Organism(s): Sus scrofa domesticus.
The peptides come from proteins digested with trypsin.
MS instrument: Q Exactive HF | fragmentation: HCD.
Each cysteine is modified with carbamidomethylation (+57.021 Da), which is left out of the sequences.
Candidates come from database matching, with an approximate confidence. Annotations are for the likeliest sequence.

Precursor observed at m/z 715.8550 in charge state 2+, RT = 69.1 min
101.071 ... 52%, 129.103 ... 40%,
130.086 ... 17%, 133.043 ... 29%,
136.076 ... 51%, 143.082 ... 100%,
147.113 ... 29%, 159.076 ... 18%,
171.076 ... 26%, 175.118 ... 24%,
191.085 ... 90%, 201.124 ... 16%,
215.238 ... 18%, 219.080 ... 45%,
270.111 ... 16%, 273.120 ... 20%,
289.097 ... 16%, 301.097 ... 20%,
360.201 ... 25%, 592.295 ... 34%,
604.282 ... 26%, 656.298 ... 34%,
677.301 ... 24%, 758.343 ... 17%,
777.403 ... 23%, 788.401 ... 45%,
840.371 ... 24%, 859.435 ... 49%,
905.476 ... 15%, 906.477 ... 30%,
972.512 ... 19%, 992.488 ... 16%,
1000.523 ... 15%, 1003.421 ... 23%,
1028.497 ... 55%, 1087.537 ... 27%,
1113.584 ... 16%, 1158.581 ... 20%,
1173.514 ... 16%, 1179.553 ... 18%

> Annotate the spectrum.
y1 +R at 175.118, y4 +YHE at 604.282, y6 +AI at 788.401, y7 +A at 859.435, y8 +L at 972.512, y9 +D at 1087.537, y10 +A at 1158.581, b3 +SGQ at 273.120, Q immonium at 101.071, Y immonium at 136.076

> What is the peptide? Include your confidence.
SGQADLAAIYHER
Conf.: secure